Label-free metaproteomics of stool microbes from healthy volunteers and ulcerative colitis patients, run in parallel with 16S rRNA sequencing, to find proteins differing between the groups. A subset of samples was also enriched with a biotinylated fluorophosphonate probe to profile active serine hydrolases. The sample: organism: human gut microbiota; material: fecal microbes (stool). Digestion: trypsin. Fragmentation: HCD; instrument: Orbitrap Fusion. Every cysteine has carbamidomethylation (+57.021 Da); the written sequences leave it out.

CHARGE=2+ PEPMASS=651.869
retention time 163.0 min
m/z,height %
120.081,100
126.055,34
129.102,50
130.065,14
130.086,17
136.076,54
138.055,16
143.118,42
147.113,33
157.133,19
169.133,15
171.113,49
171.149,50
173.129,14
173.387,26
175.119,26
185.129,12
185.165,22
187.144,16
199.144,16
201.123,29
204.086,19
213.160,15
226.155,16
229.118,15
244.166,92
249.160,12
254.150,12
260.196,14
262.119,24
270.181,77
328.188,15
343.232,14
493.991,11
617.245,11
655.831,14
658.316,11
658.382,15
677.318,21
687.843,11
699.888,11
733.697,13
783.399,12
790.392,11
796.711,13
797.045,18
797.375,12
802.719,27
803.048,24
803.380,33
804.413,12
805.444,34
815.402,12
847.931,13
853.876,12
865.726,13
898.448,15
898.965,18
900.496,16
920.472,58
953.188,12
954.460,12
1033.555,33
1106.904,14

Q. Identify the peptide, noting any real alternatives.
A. GLVLDFDSLVPK
Match confidence: 99%

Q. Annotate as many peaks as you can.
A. 147.113 is y1, 244.166 is y2, 343.232 is y3, 658.382 is y6, 805.444 is y7, 920.472 is y8, 1033.555 is y9, 171.113 is b2, 270.181 is b3, 129.102 is y1-H2O, 130.086 is y1-NH3, 226.155 is y2-H2O, 143.118 is a2, 328.188 is internal-VLD, 120.081 is immonium F

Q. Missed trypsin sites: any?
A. Zero missed sites.

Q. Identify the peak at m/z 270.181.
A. For m/z 270.181, the assignment is b3: the first 3 residues (GLV), charge 1+.

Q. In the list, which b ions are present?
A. b2 and b3.